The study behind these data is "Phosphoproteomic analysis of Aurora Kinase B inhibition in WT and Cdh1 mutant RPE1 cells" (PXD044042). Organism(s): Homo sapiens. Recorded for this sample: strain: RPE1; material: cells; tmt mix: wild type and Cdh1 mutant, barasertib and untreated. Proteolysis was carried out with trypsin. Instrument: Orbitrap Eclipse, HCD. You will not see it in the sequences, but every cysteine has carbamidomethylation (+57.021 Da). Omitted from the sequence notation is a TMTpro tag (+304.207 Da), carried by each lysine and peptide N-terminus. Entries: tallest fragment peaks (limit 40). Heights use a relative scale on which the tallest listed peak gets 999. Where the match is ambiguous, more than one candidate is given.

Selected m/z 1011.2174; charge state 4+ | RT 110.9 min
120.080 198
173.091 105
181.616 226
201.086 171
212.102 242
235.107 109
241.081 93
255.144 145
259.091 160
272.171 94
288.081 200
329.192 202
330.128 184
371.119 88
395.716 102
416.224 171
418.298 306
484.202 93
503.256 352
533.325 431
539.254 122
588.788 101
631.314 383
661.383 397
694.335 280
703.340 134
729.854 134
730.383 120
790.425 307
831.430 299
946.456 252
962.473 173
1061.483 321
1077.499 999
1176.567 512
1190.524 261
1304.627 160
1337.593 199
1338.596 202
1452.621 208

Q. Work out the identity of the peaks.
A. y2+ +PR = 272.171, y3+ +G = 329.192, y4+ +S = 416.224, y5+ +S = 503.256, y6+ +Q = 631.314, y7+ +V = 730.383, y8+ +T = 831.430, y9+ +D = 946.456, y10+ +D = 1061.483, y11+ +E = 1190.524, y12+ +F = 1337.593, y13+ +D = 1452.621, b1+ +L = 418.298, b2+ +D = 533.325, b3+ +Q = 661.383, b4+ +E = 790.425, b6+ +GD = 962.473, b7+ +D = 1077.499, b8+ +V = 1176.567, b9+ +Q = 1304.627, y2-NH3+ = 255.144, int. TA = 173.091, int. AE = 201.086, int. EE-H2O = 241.081, int. EE = 259.091, int. GDD = 288.081, int. DDV = 330.128, imm. F = 120.080, y12+ isotope = 1338.596

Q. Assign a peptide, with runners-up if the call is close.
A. LDQEGDDVQTAAEEVLADGDTLDFEDDTVQSSGPR, very strong, 99%

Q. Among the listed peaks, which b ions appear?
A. b1, b2, b3, b4, b6, b7, b8 and b9.